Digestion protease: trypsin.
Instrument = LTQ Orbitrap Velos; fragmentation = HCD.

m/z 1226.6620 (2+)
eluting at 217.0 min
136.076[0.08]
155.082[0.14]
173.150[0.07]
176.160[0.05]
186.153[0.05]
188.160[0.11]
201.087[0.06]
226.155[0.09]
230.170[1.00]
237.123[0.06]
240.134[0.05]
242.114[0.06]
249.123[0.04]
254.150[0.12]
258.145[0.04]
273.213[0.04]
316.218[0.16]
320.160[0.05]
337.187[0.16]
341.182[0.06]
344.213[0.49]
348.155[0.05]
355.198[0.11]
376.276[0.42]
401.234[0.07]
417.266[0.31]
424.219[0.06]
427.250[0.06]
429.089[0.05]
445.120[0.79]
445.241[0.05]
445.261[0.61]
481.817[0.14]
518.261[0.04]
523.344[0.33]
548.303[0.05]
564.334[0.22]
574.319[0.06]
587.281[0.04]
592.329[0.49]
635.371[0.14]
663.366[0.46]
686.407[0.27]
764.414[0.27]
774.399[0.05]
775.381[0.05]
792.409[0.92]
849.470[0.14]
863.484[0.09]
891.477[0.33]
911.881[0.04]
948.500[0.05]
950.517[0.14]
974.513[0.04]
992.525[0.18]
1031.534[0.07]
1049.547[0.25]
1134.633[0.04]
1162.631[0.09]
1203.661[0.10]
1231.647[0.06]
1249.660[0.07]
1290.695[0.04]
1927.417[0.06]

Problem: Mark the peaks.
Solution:
y1: 376.276
y2: 523.344
y3: 686.407
y4: 849.470
y5: 950.517
y8: 1203.661
y9: 1290.695
b1: 344.213
b2: 445.261
b3: 592.329
b4: 663.366
b5: 792.409
b6: 891.477
b7: 992.525
b8: 1049.547
b9: 1162.631
b10: 1249.660
b2-H2O: 427.250
b3-H2O: 574.319
b5-H2O: 774.399
b5-NH3: 775.381
b7-H2O: 974.513
b8-H2O: 1031.534
b10-H2O: 1231.647
a1: 316.218
a2: 417.266
a3: 564.334
a4: 635.371
a5: 764.414
a6: 863.484
a9: 1134.633
internal PG: 155.082
internal AE: 201.087
internal VTG-H2O: 240.134
internal SPG: 242.114
internal TF: 249.123
internal PGV: 254.150
internal VTG: 258.145
internal TFA: 320.160
internal SPGV: 341.182
internal FAE: 348.155
internal GLSP: 355.198
internal PGVTY: 518.261
imm. Y: 136.076
tag ion: 230.170

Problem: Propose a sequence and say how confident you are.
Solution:
- [TMT6plex]-NTFAEVTGLSPGVTYYFK[TMT6plex]: 99%

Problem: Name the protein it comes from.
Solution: Fibronectin (FN1, P02751), residues 959 to 976.

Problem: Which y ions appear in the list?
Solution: y1, y2, y3, y4, y5, y8 and y9.